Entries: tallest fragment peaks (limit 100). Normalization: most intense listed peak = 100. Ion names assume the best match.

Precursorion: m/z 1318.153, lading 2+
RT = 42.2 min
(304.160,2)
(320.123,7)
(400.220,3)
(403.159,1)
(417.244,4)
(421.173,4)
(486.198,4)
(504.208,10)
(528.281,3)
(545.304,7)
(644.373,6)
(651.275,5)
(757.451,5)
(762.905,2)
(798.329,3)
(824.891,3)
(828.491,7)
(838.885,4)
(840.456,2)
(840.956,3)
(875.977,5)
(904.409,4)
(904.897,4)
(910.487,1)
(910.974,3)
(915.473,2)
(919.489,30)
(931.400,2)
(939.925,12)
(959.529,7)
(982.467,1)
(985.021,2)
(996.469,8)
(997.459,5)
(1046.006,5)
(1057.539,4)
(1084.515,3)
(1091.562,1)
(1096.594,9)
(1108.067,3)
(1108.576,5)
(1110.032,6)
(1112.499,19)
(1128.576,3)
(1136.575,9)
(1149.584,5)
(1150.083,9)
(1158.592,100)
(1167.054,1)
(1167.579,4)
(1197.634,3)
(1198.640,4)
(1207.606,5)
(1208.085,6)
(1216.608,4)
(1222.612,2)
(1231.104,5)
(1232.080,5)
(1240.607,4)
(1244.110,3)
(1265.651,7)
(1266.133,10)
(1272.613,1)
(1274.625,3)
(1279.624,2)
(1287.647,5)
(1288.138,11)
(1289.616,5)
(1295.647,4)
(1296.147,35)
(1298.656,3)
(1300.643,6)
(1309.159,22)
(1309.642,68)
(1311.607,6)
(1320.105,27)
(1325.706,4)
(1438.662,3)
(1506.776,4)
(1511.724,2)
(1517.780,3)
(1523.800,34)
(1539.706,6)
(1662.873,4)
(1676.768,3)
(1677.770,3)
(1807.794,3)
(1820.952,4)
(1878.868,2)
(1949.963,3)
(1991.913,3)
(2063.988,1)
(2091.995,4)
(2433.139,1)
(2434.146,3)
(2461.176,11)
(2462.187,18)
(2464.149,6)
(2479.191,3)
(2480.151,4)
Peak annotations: y2 = 304.16, y3 = 417.24, y4 = 545.30, y5 = 644.37, y6 = 757.45, y7 = 828.49, y8 = 959.53, y9 = 1096.59, y10 = 1197.63, y11 = 1325.71, y13 = 1523.80, y14++ = 840.46, y15++ = 875.98, y16++ = 919.49, y18++ = 1057.54, y19++ = 1108.07, y20++ = 1158.59, b2 = 320.12, b3 = 421.17, b6 = 798.33, b9 = 1112.50, b12 = 1438.66, b13 = 1539.71, b14 = 1676.77, b14++ = 838.89, b15 = 1807.79, b15++ = 904.41, b16 = 1878.87, b16++ = 939.93, b17 = 1991.91, b17++ = 996.47, b18++ = 1046.01, b19++ = 1110.03, b21 = 2461.18, b21++ = 1231.10, y3-NH3 = 400.22, y4-NH3 = 528.28, y13-NH3 = 1506.78, y14-NH3 = 1662.87, y16-NH3 = 1820.95, y16-H2O++ = 910.49, y16-NH3++ = 910.97, y17-NH3 = 1949.96, y20-H2O++ = 1149.58, y20-NH3++ = 1150.08, b3-H2O = 403.16, b4-H2O = 504.21, b5-H2O = 651.28, b16-NH3++ = 931.40, prec-H2O++ = 1309.16, prec-NH3++ = 1309.64, y14++ M+1 = 840.96, y19++ M+1 = 1108.58, y10 M+1 = 1198.64, b14 M+1 = 1677.77, b21 M+1 = 2462.19
Peptide candidates: {"FD[Carbamidomethyl]TTFESARPTQTHMALVQLER": 0.60}
Observed mass: 2634.291 Da

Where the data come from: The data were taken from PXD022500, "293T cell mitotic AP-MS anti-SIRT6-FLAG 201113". The sample material stems from Homo sapiens. Conditions of this sample: strain: HEK293T; material: cells; treatment: paclitaxel (mitotic arrest); time: mitosis; medium: DMEM with 10% fetal bovine serum; extract: anti-FLAG immunoprecipitation, in-gel digest. Proteins were proteolysed with trypsin. Fragmentation: HCD; instrument: Q Exactive HF.